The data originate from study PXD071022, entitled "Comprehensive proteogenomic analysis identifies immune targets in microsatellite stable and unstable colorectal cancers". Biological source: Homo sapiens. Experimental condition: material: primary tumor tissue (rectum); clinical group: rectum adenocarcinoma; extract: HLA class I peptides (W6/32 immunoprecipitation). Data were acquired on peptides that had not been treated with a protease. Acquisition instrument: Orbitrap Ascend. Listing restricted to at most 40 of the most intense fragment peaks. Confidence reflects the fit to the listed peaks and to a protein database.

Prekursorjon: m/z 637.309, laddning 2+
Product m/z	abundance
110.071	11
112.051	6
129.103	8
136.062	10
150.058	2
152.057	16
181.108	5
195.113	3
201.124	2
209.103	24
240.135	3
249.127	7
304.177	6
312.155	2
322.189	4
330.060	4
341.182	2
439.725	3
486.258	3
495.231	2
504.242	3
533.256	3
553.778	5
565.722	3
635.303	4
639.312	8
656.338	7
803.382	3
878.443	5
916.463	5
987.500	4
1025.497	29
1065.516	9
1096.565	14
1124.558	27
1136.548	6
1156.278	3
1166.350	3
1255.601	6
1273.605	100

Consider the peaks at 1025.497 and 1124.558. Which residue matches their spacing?
A residue mass of 99.068, that of valine (V), matches the observed gap of 99.061.

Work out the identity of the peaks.
* 150.058 = y1 +M
* 249.127 = y2 +V
* 635.303 = y5 +KEE
* 1065.516 = y9
* 533.256 = y9(2+)
* 1136.548 = y10 +A
* 209.103 = b2 +HA
* 322.189 = b3 +L
* 639.312 = b6 +STE
* 1025.497 = b9 +KEE
* 1124.558 = b10 +V
* 304.177 = b3-18
* 878.443 = b8-18
* 439.725 = b8-18(2+)
* 504.242 = b9-18(2+)
* 553.778 = b10-18(2+)
* 181.108 = a2
* 1096.565 = a10
* 1273.605 = precursor
* 201.124 = internal LS
* 486.258 = internal KEEV
* 110.071 = immonium H

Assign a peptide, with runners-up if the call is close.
{"HALSTEKEEVM": "99%"}

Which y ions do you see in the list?
y1, y2, y5, y9 and y10.

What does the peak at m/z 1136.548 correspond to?
You are looking at y10 at m/z 1136.548, which corresponds to the last 10 residues (ALSTEKEEVM), charge 1+.